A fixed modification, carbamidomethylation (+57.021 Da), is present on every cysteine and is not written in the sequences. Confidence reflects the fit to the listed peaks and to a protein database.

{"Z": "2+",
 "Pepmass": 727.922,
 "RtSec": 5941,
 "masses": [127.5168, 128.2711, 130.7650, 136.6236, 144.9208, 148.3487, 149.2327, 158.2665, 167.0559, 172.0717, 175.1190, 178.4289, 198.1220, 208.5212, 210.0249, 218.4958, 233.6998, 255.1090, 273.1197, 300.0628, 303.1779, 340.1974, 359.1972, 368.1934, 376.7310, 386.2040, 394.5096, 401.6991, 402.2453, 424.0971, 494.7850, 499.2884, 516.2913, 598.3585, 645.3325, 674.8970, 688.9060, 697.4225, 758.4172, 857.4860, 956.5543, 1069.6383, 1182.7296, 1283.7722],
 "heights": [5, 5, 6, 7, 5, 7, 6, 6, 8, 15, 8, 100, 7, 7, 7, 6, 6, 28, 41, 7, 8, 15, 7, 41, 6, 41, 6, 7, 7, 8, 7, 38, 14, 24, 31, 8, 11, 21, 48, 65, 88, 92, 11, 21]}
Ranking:
- (+43.01)-QTIIVVLENVQR - 90%
Chemical formula: C63H111N19O20; Intensity explained: 70%; Cleavages seen: 11 of 11; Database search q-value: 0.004; From protein: Apolipoprotein B-100 (APOB, P04114); Precursor neutral mass: 1453.829 Da; Order not shown by the fragments: none
Labelled peaks:
1069.6383  y9
956.5543  y8
857.4860  y7
758.4172  y6
386.2040  b3
273.1197  b2
368.1934  b3-H2O
499.2884  b4
645.3325  y5
255.1090  b2-H2O
598.3585  b5
1283.7722  y11
697.4225  b6
172.0717  b1
516.2913  y4
1182.7296  y10
303.1779  y2
175.1190  y1
402.2453  y3

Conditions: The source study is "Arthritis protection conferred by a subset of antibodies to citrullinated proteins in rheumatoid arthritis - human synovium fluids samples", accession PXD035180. The biological material was derived from Homo sapiens. Sample details: material: synovial fluid, immunoprecipitated; clinical group: rheumatoid arthritis. Proteins were digested with trypsin. For these measurements the instrument was Orbitrap Fusion Lumos and fragmentation was done by HCD.